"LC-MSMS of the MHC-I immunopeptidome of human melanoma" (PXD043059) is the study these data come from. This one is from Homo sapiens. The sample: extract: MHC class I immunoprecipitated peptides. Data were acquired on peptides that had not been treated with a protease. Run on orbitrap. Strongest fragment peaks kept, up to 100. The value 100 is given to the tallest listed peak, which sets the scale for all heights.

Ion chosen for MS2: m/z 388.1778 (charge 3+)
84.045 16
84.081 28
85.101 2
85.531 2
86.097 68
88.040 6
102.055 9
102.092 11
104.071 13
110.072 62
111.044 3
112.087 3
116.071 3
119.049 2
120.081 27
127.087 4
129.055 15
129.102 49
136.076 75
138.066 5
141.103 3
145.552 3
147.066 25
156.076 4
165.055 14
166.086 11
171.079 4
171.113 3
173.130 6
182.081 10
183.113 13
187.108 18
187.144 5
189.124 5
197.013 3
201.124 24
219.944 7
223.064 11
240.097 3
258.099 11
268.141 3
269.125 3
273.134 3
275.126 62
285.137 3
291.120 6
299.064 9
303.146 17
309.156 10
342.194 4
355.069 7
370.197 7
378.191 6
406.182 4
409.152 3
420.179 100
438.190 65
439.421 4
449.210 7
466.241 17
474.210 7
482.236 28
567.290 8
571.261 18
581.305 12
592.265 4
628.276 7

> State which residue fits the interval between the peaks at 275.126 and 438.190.
The spacing of 163.064 matches tyrosine (Y), whose residue mass is 163.063.

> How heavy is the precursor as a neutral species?
M = (m/z − 1.00728) × 3 = 1161.512 Da.

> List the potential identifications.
{"HHYPGPGNHF": 0.99}

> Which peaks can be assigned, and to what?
{"immonium H": 110.072, "immonium F": 120.081, "immonium Y": 136.076, "b2++": 138.066, "y1": 166.086, "PGN internal": 269.125, "b2": 275.126, "y2-H2O": 285.137, "y2": 303.146, "PGPG internal": 309.156, "PGNH internal": 406.182, "b3-H2O": 420.179, "b3": 438.190, "y4": 474.210, "y5": 571.261, "b5": 592.265}

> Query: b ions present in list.
b2, b3 and b5.

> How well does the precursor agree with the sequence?
Against the calculated m/z of 388.1774, the error is +1.0 ppm.

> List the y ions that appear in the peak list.
y1, y2, y4 and y5.